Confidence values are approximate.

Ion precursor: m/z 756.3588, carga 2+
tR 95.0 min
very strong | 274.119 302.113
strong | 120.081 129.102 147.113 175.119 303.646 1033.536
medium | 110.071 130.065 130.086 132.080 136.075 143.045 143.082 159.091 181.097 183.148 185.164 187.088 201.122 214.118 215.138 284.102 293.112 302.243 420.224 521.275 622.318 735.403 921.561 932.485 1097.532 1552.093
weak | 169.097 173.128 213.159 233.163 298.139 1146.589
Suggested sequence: DWITNM(+15.99)ITTC(+57.02)LK [highly likely, 90%]
Molecular formula: C65H106N16O21S2
Explained intensity: 53%
Bond coverage: 7 of 11
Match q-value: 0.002
From protein: E3 ISG15--protein ligase HERC5 (HERC5, Q9UII4)
Taxon: Homo sapiens
Matched peaks:
129.10,y1-H2O
130.09,y1-NH3
147.11,y1
159.09,imm. W
215.14,int. IT
274.12,a2
284.10,b2-H2O
302.11,b2
420.22,y3
521.28,y4
622.32,y5
735.40,y6
932.49,y8-CH4SO
1033.54,y9-CH4SO
1097.53,y9

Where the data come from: The study's record names Caenorhabditis elegans and Homo sapiens. The protease used was trypsin. Acquisition: HCD on Q Exactive HF.